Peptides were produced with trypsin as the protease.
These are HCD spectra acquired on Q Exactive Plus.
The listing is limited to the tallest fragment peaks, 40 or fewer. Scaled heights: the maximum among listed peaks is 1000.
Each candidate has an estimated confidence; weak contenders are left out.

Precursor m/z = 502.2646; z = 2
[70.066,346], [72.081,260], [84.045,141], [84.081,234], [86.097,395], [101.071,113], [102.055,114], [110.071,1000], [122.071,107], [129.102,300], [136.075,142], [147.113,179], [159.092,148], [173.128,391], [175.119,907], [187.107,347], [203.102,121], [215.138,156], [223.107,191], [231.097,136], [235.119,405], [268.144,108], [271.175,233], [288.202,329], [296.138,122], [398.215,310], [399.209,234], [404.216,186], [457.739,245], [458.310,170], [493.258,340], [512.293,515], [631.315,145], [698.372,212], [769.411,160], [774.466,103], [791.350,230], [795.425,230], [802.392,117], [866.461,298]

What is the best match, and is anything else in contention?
{"HPR(cit)NVSHR": "good, 90%"}

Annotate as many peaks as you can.
175.119 (y1); 399.209 (y3); 769.411 (y6); 866.461 (y7); 235.119 (b2); 493.258 (parent-H2O^2); 70.066 (immonium P); 72.081 (immonium V); 110.071 (immonium H)

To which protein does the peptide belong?
Pseudouridylate synthase PUS7L (Pus7l, Q8CE46), residues 646 to 653.

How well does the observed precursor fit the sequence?
The error is +3.9 ppm relative to the theoretical m/z of 502.2627.